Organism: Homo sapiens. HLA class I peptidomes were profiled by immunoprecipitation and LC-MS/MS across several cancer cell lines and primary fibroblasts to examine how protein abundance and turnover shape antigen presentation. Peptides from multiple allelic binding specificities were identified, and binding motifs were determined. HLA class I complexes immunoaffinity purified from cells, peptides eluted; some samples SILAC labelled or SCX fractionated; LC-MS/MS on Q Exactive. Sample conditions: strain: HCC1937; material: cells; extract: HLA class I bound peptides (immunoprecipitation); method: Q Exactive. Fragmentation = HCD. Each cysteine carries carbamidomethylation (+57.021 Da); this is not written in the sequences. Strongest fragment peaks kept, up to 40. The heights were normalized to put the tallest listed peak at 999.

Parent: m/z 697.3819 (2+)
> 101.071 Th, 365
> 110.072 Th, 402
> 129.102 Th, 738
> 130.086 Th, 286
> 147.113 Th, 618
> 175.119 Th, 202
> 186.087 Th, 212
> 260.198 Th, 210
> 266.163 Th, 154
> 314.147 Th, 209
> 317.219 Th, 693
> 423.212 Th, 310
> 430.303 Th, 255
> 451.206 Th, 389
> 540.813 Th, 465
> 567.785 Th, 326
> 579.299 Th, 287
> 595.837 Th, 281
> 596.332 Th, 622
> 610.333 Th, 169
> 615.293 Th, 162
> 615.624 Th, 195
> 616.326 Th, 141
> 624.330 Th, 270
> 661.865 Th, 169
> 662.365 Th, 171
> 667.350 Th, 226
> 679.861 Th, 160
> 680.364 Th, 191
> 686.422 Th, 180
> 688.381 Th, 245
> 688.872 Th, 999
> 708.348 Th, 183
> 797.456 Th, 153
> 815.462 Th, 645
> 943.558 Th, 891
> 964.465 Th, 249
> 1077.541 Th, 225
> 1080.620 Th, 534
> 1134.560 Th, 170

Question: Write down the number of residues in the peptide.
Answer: Residues: 12.

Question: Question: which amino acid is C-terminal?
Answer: It is lysine (K).

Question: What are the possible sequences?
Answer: ANQHKEQQLGLK
Reliability: 99%

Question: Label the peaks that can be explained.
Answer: y1 = 147.11, y2 = 260.20, y3 = 317.22, y4 = 430.30, y6 = 686.42, y7 = 815.46, y8 = 943.56, y9 = 1080.62, y9^2+ = 540.81, y11^2+ = 661.87, b2 = 186.09, b3 = 314.15, b4 = 451.21, b5 = 579.30, b6 = 708.35, b8 = 964.47, b9 = 1077.54, b10 = 1134.56, b10^2+ = 567.79, b11^2+ = 624.33, y1-18 = 129.10, y1-17 = 130.09, y7-18 = 797.46, y10-18^2+ = 595.84, y10-17^2+ = 596.33, a4 = 423.21, precursor-18^2+ = 688.38, precursor-17^2+ = 688.87, int(HK) = 266.16, immonium Q = 101.07, immonium H = 110.07, y11^2+ isotope = 662.37

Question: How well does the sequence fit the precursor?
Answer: Compared with the calculated m/z (697.3810), the error amounts to +1.4 ppm.

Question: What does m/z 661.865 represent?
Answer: m/z 661.865: y11^2+, the last 11 residues (NQHKEQQLGLK), charge 2+.

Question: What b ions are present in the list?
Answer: b2, b3, b4, b5, b6, b8, b9, b10 and b11.

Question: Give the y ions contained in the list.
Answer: y1, y2, y3, y4, y6, y7, y8, y9 and y11.